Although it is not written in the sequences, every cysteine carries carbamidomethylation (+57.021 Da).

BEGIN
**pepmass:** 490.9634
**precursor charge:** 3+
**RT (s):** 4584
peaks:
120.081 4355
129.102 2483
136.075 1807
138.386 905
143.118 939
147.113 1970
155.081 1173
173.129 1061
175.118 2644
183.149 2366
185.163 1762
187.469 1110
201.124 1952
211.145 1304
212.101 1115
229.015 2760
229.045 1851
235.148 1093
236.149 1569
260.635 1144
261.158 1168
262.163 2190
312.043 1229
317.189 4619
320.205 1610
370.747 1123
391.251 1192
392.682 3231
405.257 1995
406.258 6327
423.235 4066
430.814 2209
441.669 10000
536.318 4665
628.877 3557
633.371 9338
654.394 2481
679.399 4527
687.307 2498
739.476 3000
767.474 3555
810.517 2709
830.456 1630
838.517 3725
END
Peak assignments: 633.371 -> y5 | 536.318 -> y4 | 317.189 -> y5^2 | 679.399 -> y12^2 | 120.081 -> Imm-F | 423.235 -> y3 | 838.517 -> b8 | 628.877 -> y11^2 | 767.474 -> b7 | 739.476 -> a7 | 810.517 -> a8 | 175.118 -> y1 | 654.394 -> b6 | 183.149 -> internal PL-CO | 201.124 -> internal TV | 211.145 -> internal PL | 261.158 -> internal LF | 173.129 -> internal TV-CO
Interpretation: LTVRPSLAPLFTR - 99%
Mods: none
Monoisotopic mass: 1469.8718 Da
Error: -2.4 ppm
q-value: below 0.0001
From protein: Striated muscle preferentially expressed protein kinase (SPEG, Q15772)
Species: Homo sapiens
Neutral mass: 1469.868 Da
Residues the ladder does not order: V3-S6, F11-T12

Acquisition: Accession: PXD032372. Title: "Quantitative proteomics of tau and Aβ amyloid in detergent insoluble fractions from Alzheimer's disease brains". The sample is from Homo sapiens. Experimental condition: material: frontal cortex; clinical group: Alzheimer's disease. Protease: trypsin. Precursors were fragmented using HCD; instrument: Orbitrap Eclipse.